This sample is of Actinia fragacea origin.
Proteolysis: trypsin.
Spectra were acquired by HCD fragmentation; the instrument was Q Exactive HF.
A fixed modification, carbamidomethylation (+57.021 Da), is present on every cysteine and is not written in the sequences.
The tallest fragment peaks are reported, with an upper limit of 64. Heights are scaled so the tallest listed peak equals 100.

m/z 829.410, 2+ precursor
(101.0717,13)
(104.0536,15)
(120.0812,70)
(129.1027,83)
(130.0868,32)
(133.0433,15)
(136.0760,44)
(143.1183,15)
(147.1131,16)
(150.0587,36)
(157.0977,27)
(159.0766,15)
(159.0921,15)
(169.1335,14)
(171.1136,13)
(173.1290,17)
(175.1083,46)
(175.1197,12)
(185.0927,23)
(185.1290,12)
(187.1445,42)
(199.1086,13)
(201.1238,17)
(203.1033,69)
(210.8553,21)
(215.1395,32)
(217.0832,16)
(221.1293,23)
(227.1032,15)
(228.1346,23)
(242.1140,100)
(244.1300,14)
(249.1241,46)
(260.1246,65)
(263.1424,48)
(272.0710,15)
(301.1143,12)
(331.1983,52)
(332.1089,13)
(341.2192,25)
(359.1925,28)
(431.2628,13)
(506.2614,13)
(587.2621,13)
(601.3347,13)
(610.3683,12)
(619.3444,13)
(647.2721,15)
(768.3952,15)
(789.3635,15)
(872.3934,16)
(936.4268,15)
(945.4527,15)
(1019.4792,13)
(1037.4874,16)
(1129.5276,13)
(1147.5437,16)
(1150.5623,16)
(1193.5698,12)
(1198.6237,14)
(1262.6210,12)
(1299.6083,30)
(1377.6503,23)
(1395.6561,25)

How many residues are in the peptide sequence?
It contains 15 residues.

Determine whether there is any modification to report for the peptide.
No reportable modification.

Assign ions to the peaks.
  104.0536 Imm-M
  120.0812 Imm-F
  129.1027 int(GV-CO)
  150.0587 y1
  157.0977 int(GV)
  159.0766 int(TG)
  173.1290 int(SL-CO)
  175.1083 a2
  185.0927 b2-H2O
  187.1445 int(TI-CO)
  201.1238 int(SL)
  203.1033 b2
  215.1395 int(TI)
  217.0832 int(SE)
  221.1293 int(FT-CO)
  242.1140 b3-H2O
  244.1300 int(GVS)
  249.1241 int(FT)
  260.1246 b3
  263.1424 y2
  331.1983 a4
  332.1089 int(SED)
  359.1925 b4
  506.2614 int(KEFT)
  768.3952 y6
  872.3934 b9-H2O
  1129.5276 b11-H2O
  1147.5437 b11
  1299.6083 y11
  1377.6503 b13-H2O
  1395.6561 b13

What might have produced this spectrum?
TTGVSEDSLKEFTIM (confidence 0.90)

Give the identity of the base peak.
The signal at m/z 242.1140 corresponds to b3-H2O, namely the first 3 residues (TTG), charge 1+ after loss of water.

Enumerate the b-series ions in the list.
b2, b3, b4, b11 and b13.